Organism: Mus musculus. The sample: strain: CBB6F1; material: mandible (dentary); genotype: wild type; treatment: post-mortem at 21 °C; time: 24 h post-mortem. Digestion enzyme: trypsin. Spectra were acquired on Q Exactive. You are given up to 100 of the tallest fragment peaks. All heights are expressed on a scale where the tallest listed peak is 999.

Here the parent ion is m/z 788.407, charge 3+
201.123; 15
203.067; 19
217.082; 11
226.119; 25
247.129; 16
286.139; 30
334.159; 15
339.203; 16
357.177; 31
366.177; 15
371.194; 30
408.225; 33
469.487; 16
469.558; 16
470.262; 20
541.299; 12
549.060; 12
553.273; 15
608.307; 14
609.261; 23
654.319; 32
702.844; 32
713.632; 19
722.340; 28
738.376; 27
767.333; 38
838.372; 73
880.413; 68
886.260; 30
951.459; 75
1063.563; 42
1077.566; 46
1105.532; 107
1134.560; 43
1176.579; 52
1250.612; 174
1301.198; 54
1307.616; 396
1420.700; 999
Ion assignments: y2 247.13 | y3 334.16 | b3 286.14 | b4 357.18 | b5 470.26 | b6 541.30 | b12 1077.57 | b14 1307.62 | b14²⁺ 654.32 | b15 1420.70 | internal LS 201.12 | internal SD 203.07 | internal PGA 226.12 | internal LPGA 339.20 | internal HLD 366.18 | internal ADAL 371.19
Candidate sequences:
1. VADALASAAGHLDDLPGALSALSDL, good, 90%
Matched intensity: 63% | Backbone bonds with an ion: 9 of 24 | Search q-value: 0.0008 | From protein: Hemoglobin subunit alpha (Hba, P01942) | Observed mass: 2362.199 Da